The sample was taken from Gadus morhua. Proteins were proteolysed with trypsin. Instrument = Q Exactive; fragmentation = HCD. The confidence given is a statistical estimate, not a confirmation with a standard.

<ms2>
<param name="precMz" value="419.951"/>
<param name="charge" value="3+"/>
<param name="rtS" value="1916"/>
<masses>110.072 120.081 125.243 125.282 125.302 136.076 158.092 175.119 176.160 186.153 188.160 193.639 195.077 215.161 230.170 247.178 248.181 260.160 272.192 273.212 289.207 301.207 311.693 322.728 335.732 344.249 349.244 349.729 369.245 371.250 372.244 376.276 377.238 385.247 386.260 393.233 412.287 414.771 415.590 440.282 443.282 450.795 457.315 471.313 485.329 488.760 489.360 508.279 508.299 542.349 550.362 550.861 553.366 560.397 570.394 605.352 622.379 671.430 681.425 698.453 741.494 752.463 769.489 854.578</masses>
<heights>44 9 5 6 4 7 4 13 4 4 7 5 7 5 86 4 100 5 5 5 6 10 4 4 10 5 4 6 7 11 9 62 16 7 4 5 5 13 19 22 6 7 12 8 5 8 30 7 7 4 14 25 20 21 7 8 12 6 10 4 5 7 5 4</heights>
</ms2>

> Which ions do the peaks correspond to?
230.170 whole tag | 376.276 y1 | 489.360 y2 | 440.282 b2-NH3 | 560.397 y3 | 553.366 b3-NH3 | 681.425 b4-NH3 | 570.394 b3 | 752.463 b5-NH3 | 385.247 b5++ | 349.729 b4++ | 671.430 y4-NH3 | 769.489 b5 | 741.494 a5 | 193.639 b1++ | 272.192 y3-NH3++ | 698.453 b4

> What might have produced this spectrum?
1. (+229.16)-RALQALK(+229.16) | firm

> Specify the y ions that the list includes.
y1, y2 and y3.

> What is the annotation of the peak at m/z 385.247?
At m/z 385.247: b5++, corresponding to the first 5 residues (RALQA), charge 2+.

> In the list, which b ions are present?
b1, b3, b4 and b5.